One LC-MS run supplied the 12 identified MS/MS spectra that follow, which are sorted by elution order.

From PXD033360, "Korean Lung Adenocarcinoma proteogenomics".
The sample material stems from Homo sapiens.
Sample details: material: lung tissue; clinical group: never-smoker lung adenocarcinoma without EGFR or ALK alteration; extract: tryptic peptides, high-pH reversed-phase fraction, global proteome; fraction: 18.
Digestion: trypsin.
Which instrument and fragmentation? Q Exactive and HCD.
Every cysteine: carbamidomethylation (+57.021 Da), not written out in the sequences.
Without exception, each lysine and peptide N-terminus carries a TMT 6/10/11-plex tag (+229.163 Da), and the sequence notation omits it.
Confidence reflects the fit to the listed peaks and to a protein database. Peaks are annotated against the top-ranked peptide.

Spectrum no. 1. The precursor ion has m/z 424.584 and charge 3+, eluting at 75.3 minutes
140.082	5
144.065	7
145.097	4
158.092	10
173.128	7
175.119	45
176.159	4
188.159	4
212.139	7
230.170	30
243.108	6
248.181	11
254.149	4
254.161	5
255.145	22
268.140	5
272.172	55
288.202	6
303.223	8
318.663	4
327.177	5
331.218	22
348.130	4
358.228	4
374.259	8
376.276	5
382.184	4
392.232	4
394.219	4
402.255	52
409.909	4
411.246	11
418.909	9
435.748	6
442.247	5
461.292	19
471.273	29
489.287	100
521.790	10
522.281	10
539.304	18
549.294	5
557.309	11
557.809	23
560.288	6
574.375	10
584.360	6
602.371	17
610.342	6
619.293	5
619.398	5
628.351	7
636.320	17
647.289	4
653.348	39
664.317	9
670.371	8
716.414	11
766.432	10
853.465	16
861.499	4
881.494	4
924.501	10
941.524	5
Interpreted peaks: 489.287 = b3+; 272.172 = y2+; 402.255 = b2+; 175.119 = y1+; 653.348 = y5-NH3+; 230.170 = cleaved tag; 331.218 = b1+; 255.145 = y2-NH3+; 461.292 = a3+; 539.304 = y4-NH3+; 602.371 = b4+; 853.465 = y7-NH3+; 716.414 = b5+; 411.246 = y3-NH3+; 924.501 = y8-NH3+; 158.092 = y1-NH3+; 574.375 = a4+; 766.432 = y6-NH3+; 418.909 = precursor-NH3+++; 374.259 = a2+; 670.371 = y5+; 303.223 = a1+; 243.108 = int(NQ); 435.748 = y7++; 584.360 = b4-H2O+; 941.524 = y8+; 327.177 = y5-NH3++; 254.161 = y2-H2O+; 392.232 = y6++
Putative IDs:
- TASLNQRPR, 0.99
PTMs: only the fixed ones | Elemental formula: C50[13C]4H95N18[15N]O16 | Bond coverage: 7 of 8 | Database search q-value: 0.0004 | Source protein: Abl interactor 1 (ABI1, Q8IZP0)

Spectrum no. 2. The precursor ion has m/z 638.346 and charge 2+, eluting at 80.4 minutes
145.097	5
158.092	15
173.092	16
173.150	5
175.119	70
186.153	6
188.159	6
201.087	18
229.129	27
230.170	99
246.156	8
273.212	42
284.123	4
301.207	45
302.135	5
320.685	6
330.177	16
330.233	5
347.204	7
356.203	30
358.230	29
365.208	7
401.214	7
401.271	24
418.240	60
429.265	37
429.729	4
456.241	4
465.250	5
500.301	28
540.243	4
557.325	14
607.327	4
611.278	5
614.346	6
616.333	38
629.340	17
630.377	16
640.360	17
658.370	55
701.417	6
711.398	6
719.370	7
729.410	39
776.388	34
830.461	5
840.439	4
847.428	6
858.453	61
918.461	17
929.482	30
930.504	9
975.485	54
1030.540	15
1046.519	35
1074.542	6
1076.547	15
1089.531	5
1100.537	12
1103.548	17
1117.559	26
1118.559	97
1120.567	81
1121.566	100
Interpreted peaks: 230.170 = cleaved tag; 175.119 = y1+; 858.453 = b8+; 418.240 = y4+; 658.370 = b6+; 975.485 = y11+; 301.207 = b1+; 273.212 = a1+; 729.410 = b7+; 429.265 = b3+; 776.388 = y8+; 929.482 = b9+; 358.230 = b2+; 500.301 = b4+; 229.129 = y2-NH3+; 401.271 = a3+; 201.087 = int(AE); 629.340 = precursor-H2O++; 918.461 = y10+; 640.360 = b6-H2O+; 173.092 = int(TA); 330.177 = y3-NH3+; 630.377 = a6+; 1030.540 = b10+; 158.092 = y1-NH3+; 557.325 = b5+; 246.156 = y2+; 347.204 = y3+; 401.214 = y4-NH3+; 719.370 = y7+; 847.428 = y9+; 701.417 = a7+; 711.398 = b7-H2O+; 330.233 = a2+; 145.097 = int(TA-CO); 830.461 = a8+; 302.135 = int(TAE); 840.439 = b8-H2O+; 284.123 = int(TAE-H2O)
Putative IDs:
- AGAAGTAEATAR, 0.99
PTMs: only the fixed ones | Elemental formula: C49[13C]4H91N16[15N]O19 | Bond coverage: 11 of 11 | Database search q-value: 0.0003 | Source protein: Basal cell adhesion molecule (BCAM, P50895)

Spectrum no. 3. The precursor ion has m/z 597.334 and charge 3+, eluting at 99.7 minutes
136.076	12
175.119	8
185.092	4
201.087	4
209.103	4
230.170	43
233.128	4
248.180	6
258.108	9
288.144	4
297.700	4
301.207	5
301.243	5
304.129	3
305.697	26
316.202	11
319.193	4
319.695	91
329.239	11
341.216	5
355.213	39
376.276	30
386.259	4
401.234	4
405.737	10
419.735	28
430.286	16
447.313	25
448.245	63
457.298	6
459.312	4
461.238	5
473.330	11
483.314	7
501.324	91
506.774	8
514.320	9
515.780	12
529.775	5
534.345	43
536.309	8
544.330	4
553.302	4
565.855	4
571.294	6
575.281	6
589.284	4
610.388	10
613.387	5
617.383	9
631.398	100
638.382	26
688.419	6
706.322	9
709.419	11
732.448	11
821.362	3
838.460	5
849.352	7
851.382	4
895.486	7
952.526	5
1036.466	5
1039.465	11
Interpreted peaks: 631.398 = y4+; 319.695 = b4++; 501.324 = b3+; 448.245 = b7++; 230.170 = cleaved tag; 534.345 = y3+; 355.213 = b5++; 376.276 = y1+; 419.735 = b6++; 638.382 = b4+; 447.313 = y2+; 430.286 = b2+; 136.076 = imm Y; 473.330 = a3+; 732.448 = y5+; 709.419 = b5+; 329.239 = b1+; 316.202 = y4++; 610.388 = a4+; 258.108 = int(AEG); 483.314 = b3-H2O+; 895.486 = b7+; 571.294 = b9-H2O++; 301.243 = a1+; 952.526 = y7+; 838.460 = b6+; 529.775 = b8++; 613.387 = y4-H2O+; 209.103 = int(AH); 201.087 = int(AE); 185.092 = int(PS)
Putative IDs:
- VTAHAEGYTPSAK, 0.99
PTMs: only the fixed ones | Elemental formula: C74[13C]8H130N18[15N]2O24 | Bond coverage: 12 of 12 | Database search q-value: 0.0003 | Source protein: Adipocyte enhancer-binding protein 1 (AEBP1, Q8IUX7)

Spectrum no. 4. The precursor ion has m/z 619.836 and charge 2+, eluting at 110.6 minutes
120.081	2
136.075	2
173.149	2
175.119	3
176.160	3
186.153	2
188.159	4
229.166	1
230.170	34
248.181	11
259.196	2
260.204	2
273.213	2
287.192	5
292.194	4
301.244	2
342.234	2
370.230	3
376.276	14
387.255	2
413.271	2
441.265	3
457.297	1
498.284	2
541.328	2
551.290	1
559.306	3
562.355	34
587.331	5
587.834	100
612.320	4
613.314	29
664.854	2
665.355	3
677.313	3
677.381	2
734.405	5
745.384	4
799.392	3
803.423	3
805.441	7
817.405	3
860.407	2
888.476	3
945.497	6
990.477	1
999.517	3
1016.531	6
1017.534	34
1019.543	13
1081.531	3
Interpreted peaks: 587.834 = precursor-CH4SO++; 562.355 = y2+; 230.170 = cleaved tag; 613.314 = b5-CH4SO+; 376.276 = y1+; 805.441 = y5+; 734.405 = y4+; 287.192 = b1+; 370.230 = b2-CH4SO+; 677.313 = b5+; 888.476 = y6-CH4SO+; 441.265 = b3-CH4SO+; 799.392 = b6-CH4SO+; 677.381 = y3+; 259.196 = a1+; 498.284 = b4-CH4SO+
Putative IDs:
- GM[Oxidation]AGDWK, 0.99
PTMs: oxidation on M2 | Elemental formula: C49[13C]8H89N11[15N]2O15S | Bond coverage: 6 of 6 | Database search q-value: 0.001

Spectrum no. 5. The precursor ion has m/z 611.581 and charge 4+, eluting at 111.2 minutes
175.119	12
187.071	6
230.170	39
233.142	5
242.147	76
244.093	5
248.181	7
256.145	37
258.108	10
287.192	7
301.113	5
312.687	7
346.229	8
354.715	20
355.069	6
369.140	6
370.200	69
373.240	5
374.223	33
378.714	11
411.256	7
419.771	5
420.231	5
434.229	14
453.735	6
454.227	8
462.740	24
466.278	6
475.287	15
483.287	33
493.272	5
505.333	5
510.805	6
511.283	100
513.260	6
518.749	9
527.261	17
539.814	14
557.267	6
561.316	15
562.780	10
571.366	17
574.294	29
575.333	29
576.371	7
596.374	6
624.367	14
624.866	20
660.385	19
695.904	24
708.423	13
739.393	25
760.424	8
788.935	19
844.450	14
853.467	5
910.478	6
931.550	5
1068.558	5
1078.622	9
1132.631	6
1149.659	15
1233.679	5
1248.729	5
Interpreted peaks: 511.283 = b3+; 242.147 = int(AAV); 370.200 = b5++; 230.170 = cleaved tag; 256.145 = b3++; 374.223 = b2+; 483.287 = a3+; 574.294 = y5+; 575.333 = y8++; 739.393 = b5+; 695.904 = y11++; 462.740 = b7++; 624.866 = y9++; 660.385 = y10++; 788.935 = y13++; 527.261 = b8++; 1149.659 = y8+; 844.450 = y14-NH3++; 434.229 = b6++; 624.367 = b4+; 539.814 = y7++; 175.119 = y1+; 562.780 = b9++; 258.108 = int(GEA); 1078.622 = y7+; 518.749 = b8-NH3++; 760.424 = y12++; 346.229 = a2+; 454.227 = b7-NH3++; 287.192 = b1+; 576.371 = int(AFK); 312.687 = b4++; 910.478 = y15++; 557.267 = y5-NH3+; 1132.631 = y8-NH3+; 596.374 = a4+; 466.278 = y6++; 187.071 = int(GE); 453.735 = b7-H2O++; 1248.729 = y9+; 301.113 = int(DQG); 493.272 = b3-H2O+; 931.550 = y6+; 505.333 = int(FK); 244.093 = int(DQ)
Putative IDs:
- GSHLDQGEAAVAFKPTSNR, 0.99
PTMs: only the fixed ones | Elemental formula: C100[13C]8H173N29[15N]2O33 | Bond coverage: 15 of 18 | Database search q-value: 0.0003 | Source protein: Epidermal growth factor receptor kinase substrate 8 (EPS8, Q12929)

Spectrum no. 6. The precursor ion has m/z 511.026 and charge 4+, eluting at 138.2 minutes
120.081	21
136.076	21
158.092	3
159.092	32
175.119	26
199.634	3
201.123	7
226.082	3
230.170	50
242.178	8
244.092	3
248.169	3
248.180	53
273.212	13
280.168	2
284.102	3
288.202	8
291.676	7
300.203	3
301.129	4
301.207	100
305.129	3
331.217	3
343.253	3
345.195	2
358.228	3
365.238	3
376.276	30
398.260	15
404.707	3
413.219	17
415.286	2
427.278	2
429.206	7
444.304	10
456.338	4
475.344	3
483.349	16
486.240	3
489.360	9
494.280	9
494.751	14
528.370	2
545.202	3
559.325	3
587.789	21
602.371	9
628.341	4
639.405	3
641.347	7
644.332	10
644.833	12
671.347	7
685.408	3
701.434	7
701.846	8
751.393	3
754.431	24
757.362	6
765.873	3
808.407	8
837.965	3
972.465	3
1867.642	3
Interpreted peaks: 301.207 = b1+; 230.170 = cleaved tag; 159.092 = imm W; 175.119 = y1+; 754.431 = b5+; 136.076 = imm Y; 587.789 = y8++; 413.219 = y6++; 483.349 = a3+; 398.260 = b2+; 494.751 = y7++; 273.212 = a1+; 644.833 = y9++ isotope; 644.332 = y9++; 444.304 = y3+; 808.407 = y6-NH3+; 701.846 = y10++; 288.202 = y2+; 671.347 = y5-NH3+; 757.362 = y11-NH3++; 301.129 = int(YH); 404.707 = y6-NH3++; 244.092 = int(QD); 545.202 = int(YHED); 765.873 = y11++; 158.092 = y1-NH3+; 559.325 = y4+; 486.240 = y7-NH3++; 639.405 = b4+; 427.278 = y3-NH3+; 280.168 = y4++
Putative IDs:
- APIQDIWYHEDRIR, 0.99
PTMs: only the fixed ones | Elemental formula: C90[13C]4H142N25[15N]O25 | Bond coverage: 12 of 13 | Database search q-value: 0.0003 | Source protein: Small ribosomal subunit protein mS23 (MRPS23, Q9Y3D9)

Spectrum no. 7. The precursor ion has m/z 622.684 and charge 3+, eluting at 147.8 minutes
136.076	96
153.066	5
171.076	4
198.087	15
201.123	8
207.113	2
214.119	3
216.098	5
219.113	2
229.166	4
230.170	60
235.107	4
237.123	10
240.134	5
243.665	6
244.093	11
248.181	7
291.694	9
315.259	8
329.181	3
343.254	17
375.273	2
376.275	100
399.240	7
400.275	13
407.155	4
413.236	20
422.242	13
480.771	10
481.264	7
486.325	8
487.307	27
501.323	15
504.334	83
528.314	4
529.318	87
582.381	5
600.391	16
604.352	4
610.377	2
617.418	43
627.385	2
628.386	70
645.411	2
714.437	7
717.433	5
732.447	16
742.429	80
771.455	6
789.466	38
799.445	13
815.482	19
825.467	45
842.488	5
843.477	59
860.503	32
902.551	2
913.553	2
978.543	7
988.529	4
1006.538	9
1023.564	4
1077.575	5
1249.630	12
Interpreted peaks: 376.275 = y1+; 136.076 = imm Y; 529.318 = b3+; 504.334 = y2+; 742.429 = b5+; 628.386 = b4+; 230.170 = cleaved tag; 843.477 = b6+; 825.467 = b6-H2O+; 617.418 = y3+; 789.466 = y5+; 860.503 = y6+; 487.307 = y2-NH3+; 815.482 = a6+; 343.254 = b1+; 732.447 = y4+; 600.391 = y3-NH3+; 501.323 = a3+; 198.087 = int(NT-H2O); 422.242 = y6-NH3++; 400.275 = b2+; 1249.630 = b10+; 244.093 = int(AGD); 1006.538 = b7+; 315.259 = a1+; 486.325 = y2-H2O+; 714.437 = y4-H2O+; 978.543 = a7+; 771.455 = y5-H2O+; 842.488 = y6-H2O+; 216.098 = int(NT); 1077.575 = b8+; 988.529 = b7-H2O+; 407.155 = int(YAGD); 1023.564 = y7+; 235.107 = int(YA); 214.119 = int(VN); 207.113 = int(YA-CO); 610.377 = b4-H2O+
Putative IDs:
- LGEVNTYAGDLQK, 0.99
PTMs: only the fixed ones | Elemental formula: C77[13C]8H138N18[15N]2O26 | Bond coverage: 12 of 12 | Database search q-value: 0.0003 | Source protein: Apolipoprotein A-IV (APOA4, P06727)

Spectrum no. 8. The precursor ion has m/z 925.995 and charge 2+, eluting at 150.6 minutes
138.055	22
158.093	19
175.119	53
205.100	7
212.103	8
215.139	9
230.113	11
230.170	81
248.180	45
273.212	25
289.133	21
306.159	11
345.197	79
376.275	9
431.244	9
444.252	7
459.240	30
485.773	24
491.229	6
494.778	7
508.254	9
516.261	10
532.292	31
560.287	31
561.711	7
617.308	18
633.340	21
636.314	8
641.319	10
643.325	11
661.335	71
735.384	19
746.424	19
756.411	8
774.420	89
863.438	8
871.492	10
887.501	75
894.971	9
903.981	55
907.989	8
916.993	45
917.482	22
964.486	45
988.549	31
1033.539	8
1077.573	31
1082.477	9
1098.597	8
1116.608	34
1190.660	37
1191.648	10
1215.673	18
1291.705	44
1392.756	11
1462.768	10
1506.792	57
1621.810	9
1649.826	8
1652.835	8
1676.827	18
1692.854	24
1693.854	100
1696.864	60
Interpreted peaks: 774.420 = b5+; 230.170 = cleaved tag; 345.197 = b1+; 887.501 = b6+; 661.335 = b4+; 1506.792 = y13+; 175.119 = y1+; 916.993 = precursor-H2O++; 964.486 = y8+; 1291.705 = y11+; 1190.660 = y10+; 1116.608 = b8+; 532.292 = a3+; 1077.573 = y9+; 560.287 = b3+; 988.549 = b7+; 459.240 = b2+; 917.482 = precursor-NH3++; 289.133 = y2-NH3+; 633.340 = a4+; 158.093 = y1-NH3+; 735.384 = y6+; 746.424 = a5+; 1215.673 = b9+; 643.325 = b4-H2O+; 230.113 = int(TQ); 1392.756 = y12+; 306.159 = y2+; 508.254 = y4+; 215.139 = int(TL); 431.244 = a2+; 1098.597 = b8-H2O+; 636.314 = y5+; 212.103 = int(TQ-H2O); 863.438 = y7+; 756.411 = b5-H2O+; 491.229 = y4-NH3+
Putative IDs:
- DNTTLLTQVQTTMR, 0.99
PTMs: only the fixed ones | Elemental formula: C74[13C]4H136N21[15N]O27S | Bond coverage: 12 of 13 | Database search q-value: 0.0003 | Source protein: Dynactin subunit 2 (DCTN2, Q13561)

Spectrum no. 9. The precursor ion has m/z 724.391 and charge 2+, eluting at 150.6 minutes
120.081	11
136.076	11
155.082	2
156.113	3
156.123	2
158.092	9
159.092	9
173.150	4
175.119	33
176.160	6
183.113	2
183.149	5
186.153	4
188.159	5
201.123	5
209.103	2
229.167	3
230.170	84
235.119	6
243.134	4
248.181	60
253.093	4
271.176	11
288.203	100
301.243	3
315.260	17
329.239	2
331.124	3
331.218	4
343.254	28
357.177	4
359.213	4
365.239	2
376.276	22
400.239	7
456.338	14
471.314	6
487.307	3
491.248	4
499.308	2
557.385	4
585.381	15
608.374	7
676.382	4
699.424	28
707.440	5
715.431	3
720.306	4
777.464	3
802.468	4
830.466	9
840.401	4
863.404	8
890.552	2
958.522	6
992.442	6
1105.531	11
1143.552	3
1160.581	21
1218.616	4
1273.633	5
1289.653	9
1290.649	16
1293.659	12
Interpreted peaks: 288.203 = y2+; 230.170 = cleaved tag; 175.119 = y1+; 343.254 = b1+; 699.424 = b4+; 1160.581 = b8+; 315.260 = a1+; 585.381 = b3+; 456.338 = b2+; 1105.531 = y9+; 271.176 = y2-NH3+; 830.466 = b5+; 158.092 = y1-NH3+; 863.404 = y7+; 958.522 = b6+; 992.442 = y8+; 557.385 = a3+; 802.468 = a5+; 357.177 = int(LEN); 243.134 = int(LE); 1143.552 = b8-NH3+; 331.124 = int(QSD)
Putative IDs:
- LLENMQSDLR, 0.99
PTMs: only the fixed ones | Elemental formula: C58[13C]4H107N16[15N]O20S | Bond coverage: 8 of 9 | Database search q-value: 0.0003 | Source protein: Protein MON2 homolog (MON2, Q7Z3U7)

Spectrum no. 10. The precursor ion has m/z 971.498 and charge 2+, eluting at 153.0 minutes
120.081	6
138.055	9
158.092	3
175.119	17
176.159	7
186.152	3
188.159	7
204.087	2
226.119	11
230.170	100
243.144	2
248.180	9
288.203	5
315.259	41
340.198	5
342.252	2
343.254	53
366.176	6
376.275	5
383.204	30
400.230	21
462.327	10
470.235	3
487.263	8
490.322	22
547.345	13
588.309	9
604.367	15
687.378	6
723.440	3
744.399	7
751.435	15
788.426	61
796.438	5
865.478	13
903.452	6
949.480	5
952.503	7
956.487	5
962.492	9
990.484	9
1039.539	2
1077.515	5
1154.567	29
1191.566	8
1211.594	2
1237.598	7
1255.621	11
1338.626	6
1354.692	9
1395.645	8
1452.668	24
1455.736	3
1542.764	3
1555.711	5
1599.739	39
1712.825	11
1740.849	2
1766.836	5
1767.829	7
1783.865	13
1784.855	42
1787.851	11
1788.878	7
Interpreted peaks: 230.170 = cleaved tag; 788.426 = y7+; 343.254 = b1+; 315.259 = a1+; 1599.739 = y15+; 383.204 = y3-NH3+; 1154.567 = b9+; 1452.668 = y14+; 490.322 = b2+; 400.230 = y3+; 175.119 = y1+; 751.435 = b5+; 604.367 = b4+; 865.478 = b6+; 547.345 = b3+; 1255.621 = b10+; 226.119 = int(PQ); 462.327 = a2+; 588.309 = y5+; 990.484 = y9+; 962.492 = precursor-H2O++; 1354.692 = b11+; 487.263 = y4+; 1191.566 = y11+; 1395.645 = y13+; 952.503 = b7+; 1237.598 = b10-H2O+; 1338.626 = y12+; 903.452 = y8+; 687.378 = y6+; 120.081 = imm F; 1077.515 = y10+; 1455.736 = b12+; 470.235 = y4-NH3+; 723.440 = a5+; 158.092 = y1-NH3+; 1542.764 = b13+; 1039.539 = b8+
Putative IDs:
- LFGGFNSSDTVTSPQR, 0.99
PTMs: only the fixed ones | Elemental formula: C82[13C]4H133N22[15N]O28 | Bond coverage: 14 of 15 | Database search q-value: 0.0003 | Source protein: Proto-oncogene tyrosine-protein kinase Src (SRC, P12931)

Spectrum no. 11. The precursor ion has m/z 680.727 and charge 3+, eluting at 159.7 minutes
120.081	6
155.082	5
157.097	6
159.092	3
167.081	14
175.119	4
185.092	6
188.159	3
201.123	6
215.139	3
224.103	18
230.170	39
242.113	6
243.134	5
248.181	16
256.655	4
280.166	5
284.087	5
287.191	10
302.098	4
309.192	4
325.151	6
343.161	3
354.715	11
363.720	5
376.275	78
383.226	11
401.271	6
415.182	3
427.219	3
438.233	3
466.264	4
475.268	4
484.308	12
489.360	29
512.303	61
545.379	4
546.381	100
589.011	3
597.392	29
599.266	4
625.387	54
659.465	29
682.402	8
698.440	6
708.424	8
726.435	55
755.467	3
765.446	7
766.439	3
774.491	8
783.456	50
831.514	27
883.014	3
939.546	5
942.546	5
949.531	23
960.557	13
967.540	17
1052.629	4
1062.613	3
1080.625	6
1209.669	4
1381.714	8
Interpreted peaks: 546.381 = y3+; 376.275 = y1+; 512.303 = b3+; 726.435 = b5+; 625.387 = b4+; 783.456 = b6+; 230.170 = cleaved tag; 597.392 = a4+; 659.465 = y4+; 489.360 = y2+; 831.514 = y6+; 949.531 = b8-H2O+; 224.103 = int(GPS-H2O); 967.540 = b8+; 167.081 = int(PS-H2O); 960.557 = y7+; 484.308 = a3+; 287.191 = b1+; 774.491 = y5+; 1381.714 = b12+; 708.424 = b5-H2O+; 765.446 = b6-H2O+; 242.113 = int(GPS); 185.092 = int(PS); 698.440 = a5+; 1080.625 = b9+; 157.097 = int(PS-CO); 201.123 = int(SL); 939.546 = a8+; 284.087 = int(EGD-H2O); 155.082 = int(GP); 243.134 = int(LE); 942.546 = y7-H2O+; 302.098 = int(EGD); 599.266 = int(PSLEGD); 1052.629 = a9+; 1209.669 = b10+; 415.182 = int(LEGD); 215.139 = int(IT); 1062.613 = b9-H2O+; 343.161 = int(TGPS); 427.219 = int(PSLE)
Putative IDs:
- GPQITGPSLEGDLGLK, 0.99
PTMs: only the fixed ones | Elemental formula: C85[13C]8H156N20[15N]2O28 | Bond coverage: 13 of 15 | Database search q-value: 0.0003 | Source protein: Neuroblast differentiation-associated protein AHNAK (AHNAK, Q09666)

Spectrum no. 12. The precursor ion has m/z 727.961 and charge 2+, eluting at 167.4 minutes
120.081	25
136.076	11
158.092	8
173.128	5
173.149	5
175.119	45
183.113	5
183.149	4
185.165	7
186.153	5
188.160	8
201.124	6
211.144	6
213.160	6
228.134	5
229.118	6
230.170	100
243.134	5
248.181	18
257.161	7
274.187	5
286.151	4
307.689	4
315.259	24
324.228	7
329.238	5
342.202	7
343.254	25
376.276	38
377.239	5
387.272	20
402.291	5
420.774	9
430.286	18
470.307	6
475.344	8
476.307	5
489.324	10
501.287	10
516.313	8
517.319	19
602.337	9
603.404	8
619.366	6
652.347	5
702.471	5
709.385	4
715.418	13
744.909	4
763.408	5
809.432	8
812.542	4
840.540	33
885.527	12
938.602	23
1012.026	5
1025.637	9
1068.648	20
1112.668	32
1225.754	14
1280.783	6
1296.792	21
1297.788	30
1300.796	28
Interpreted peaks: 230.170 = cleaved tag; 175.119 = y1+; 840.540 = b6+; 1112.668 = y10+; 343.254 = b1+; 315.259 = a1+; 938.602 = y8+; 1068.648 = b8+; 387.272 = y3+; 517.319 = b3+; 430.286 = b2+; 489.324 = a3+; 1025.637 = y9+; 158.092 = y1-NH3+; 516.313 = y4+; 342.202 = int(IVE); 324.228 = int(PLI); 257.161 = y2-NH3+; 402.291 = a2+; 274.187 = y2+; 812.542 = a6+
Putative IDs:
- LSSPLIVEIVR, 0.99
PTMs: only the fixed ones | Elemental formula: C64[13C]4H120N15[15N]O18 | Bond coverage: 8 of 10 | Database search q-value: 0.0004 | Source protein: Leucine-zipper-like transcriptional regulator 1 (LZTR1, Q8N653)